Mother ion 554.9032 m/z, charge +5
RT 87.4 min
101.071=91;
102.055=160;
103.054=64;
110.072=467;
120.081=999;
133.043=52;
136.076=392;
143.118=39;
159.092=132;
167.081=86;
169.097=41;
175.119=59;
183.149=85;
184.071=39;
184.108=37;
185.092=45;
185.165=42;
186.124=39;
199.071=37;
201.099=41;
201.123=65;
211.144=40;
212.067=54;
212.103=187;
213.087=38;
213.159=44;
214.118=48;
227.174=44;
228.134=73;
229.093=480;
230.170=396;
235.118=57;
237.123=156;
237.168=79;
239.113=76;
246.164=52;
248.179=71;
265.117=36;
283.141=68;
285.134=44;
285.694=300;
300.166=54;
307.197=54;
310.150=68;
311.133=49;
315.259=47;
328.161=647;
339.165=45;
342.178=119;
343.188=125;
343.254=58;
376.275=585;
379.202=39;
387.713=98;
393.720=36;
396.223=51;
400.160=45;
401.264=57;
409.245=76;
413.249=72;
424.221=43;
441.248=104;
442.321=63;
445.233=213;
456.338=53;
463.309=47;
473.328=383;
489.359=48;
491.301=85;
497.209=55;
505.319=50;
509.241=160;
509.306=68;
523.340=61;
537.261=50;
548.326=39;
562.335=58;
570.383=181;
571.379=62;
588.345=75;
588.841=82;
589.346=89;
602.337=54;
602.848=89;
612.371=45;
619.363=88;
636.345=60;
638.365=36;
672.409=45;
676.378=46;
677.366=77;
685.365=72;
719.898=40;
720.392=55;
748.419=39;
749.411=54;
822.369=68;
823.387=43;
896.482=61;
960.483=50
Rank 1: THAAGAPSEPSATVTVEELAAPLPPK(tmt) (75%); else something unlisted (25%)
Observed mass: 2769.480 Da
Peak assignments: 102.06: imm. E; 110.07: imm. H; 230.17: whole tag; 237.17: y2++; 239.11: b2; 285.69: y3++; 310.15: b3; 376.28: y1; 473.33: y2; 509.24: b6; 570.38: y3; 822.37: b9; 960.48: b20++

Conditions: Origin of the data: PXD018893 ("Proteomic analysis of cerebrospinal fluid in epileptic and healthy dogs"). In terms of species, the sample is from Canis lupus familiaris. CSF proteins (35 µg) reduced, alkylated, acetone-precipitated, trypsin-digested, TMT sixplex labelled with pooled internal standard; nanoLC on 50 cm PepMap C18, 120 min gradient, Q Exactive Plus positive mode DDA Top8 with HCD. Conditions of this sample: material: cerebrospinal fluid. Proteins were proteolysed with trypsin. Instrument for these spectra: Q Exactive Plus.